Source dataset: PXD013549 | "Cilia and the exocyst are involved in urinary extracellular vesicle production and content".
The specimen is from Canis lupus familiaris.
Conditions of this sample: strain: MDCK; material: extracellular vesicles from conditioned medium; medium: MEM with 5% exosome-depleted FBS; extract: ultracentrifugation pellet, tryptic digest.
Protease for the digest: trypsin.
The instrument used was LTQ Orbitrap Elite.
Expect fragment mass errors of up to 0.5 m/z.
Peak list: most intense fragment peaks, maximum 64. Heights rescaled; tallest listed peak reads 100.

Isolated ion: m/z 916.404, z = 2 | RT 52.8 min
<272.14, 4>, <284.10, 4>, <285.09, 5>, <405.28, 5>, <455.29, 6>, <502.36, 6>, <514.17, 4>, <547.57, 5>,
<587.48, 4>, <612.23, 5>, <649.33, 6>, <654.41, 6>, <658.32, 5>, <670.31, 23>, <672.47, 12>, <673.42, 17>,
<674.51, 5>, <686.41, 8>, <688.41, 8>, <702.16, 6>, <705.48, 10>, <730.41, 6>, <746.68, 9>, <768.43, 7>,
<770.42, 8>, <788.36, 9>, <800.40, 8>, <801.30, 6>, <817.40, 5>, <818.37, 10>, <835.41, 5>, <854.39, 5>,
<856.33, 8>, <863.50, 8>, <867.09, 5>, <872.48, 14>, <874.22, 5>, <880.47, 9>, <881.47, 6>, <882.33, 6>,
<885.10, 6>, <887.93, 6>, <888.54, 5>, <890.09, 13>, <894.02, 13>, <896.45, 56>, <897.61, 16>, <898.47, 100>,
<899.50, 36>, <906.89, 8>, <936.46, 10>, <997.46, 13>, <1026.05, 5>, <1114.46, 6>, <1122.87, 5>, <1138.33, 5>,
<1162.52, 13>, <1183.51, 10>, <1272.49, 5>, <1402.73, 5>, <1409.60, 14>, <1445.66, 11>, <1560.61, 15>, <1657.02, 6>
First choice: [Carbamidomethyl]-YTTPEDATPEPGEDPR (prob. 35%); alternatively something unlisted (prob. 65%)
Identified fragments: 272.14 is y_2+, 405.28 is b_3-H2O+, 502.36 is b_4-H2O+, 649.33 is b_5+, 670.31 is y_6+, 705.48 is y_13++, 817.40 is b_7-H2O+, 818.37 is b_7-NH3+, 835.41 is b_7+, 896.45 is y_8+, 897.61 is y_8+ 13C, 936.46 is b_8+, 997.46 is y_9+, 1162.52 is b_10+, 1183.51 is y_11+, 1409.60 is y_13+, 1445.66 is b_13+, 1560.61 is b_14+